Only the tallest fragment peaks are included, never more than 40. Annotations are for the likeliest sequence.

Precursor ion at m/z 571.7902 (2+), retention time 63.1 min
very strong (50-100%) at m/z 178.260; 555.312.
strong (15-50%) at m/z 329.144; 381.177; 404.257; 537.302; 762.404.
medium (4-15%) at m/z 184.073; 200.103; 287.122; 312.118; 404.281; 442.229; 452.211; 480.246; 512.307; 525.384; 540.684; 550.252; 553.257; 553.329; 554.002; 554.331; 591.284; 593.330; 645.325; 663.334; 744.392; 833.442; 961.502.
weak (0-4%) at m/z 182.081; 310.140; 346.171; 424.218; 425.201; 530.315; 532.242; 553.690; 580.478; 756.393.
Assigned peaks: 182.081 y1; 310.140 y2; 381.177 y3; 480.246 y4; 532.242 b5-H2O; 550.252 b5; 593.330 y5; 645.325 b6-H2O; 663.334 b6; 744.392 b7-H2O; 756.393 y6; 762.404 b7; 833.442 b8; 961.502 b9
Plausible peptides:
* EVASYLVAQY | confident
PTMs: none; Elemental formula: C53H79N11O17; Calculated monoisotopic mass: 1141.5655 Da; Mass error: +0.3 ppm; Intensity explained: 28%; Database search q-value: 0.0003; Source protein: NACHT, LRR and PYD domains-containing protein 1 (NLRP1, Q9C000); Residues: 52-61; Organism: Homo sapiens; Residues the ladder does not order: E1-S4

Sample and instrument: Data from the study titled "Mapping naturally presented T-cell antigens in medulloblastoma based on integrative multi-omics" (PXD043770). Source organism: Homo sapiens. The sample: material: brain tumor tissue; clinical group: medulloblastoma; extract: HLA class I immunoprecipitation (W6/32). Measurement was carried out with no protease digestion. The measurements used Orbitrap Fusion Lumos as the mass spectrometer and CID for fragmentation.